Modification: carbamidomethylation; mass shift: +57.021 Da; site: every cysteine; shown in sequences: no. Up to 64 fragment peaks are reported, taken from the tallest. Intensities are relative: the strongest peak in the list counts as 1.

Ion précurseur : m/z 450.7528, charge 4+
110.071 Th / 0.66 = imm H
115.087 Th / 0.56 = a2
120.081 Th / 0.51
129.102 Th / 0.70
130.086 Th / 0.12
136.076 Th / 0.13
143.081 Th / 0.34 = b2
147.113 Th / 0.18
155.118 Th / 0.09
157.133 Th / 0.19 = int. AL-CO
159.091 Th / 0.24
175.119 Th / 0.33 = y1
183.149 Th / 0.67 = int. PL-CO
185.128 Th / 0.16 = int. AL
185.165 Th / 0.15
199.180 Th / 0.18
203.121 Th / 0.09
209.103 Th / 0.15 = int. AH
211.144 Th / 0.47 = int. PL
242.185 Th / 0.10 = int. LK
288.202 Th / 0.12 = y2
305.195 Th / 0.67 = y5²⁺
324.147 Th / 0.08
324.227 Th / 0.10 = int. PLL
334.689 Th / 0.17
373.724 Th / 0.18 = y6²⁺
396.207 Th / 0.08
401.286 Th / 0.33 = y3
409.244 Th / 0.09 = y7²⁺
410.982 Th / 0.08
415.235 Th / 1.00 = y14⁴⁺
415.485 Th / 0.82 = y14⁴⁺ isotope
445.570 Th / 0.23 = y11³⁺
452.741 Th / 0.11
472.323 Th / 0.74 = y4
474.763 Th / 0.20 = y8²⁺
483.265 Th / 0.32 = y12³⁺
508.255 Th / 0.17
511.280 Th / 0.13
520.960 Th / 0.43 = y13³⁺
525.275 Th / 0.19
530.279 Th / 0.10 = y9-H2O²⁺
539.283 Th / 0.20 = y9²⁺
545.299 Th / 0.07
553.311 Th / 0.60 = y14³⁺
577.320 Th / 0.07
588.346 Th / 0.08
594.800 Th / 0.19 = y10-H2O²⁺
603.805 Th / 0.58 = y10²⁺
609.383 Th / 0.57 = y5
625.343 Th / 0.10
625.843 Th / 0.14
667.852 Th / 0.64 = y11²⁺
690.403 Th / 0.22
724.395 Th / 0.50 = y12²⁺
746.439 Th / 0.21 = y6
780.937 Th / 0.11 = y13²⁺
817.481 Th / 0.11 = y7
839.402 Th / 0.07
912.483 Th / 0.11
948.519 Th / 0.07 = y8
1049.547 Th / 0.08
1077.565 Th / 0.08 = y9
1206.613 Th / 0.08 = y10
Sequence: AAPLLKEEMAHHALLR (firm, 99%)
Formula: C80H134N24O21S
Monoisotopic mass: 1798.9876 Da
Mass error: -3.1 ppm
Intensity explained: 75%
Cleavages seen: 14 of 15
Source protein: Ecto-ADP-ribosyltransferase 5 (ART5, Q96L15)
Taxon: Homo sapiens
Observed mass: 1798.982 Da
Residues whose order the peaks leave open: none

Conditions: Source organism: Homo sapiens. The peptides come from proteins digested with trypsin. Dissociation method: HCD.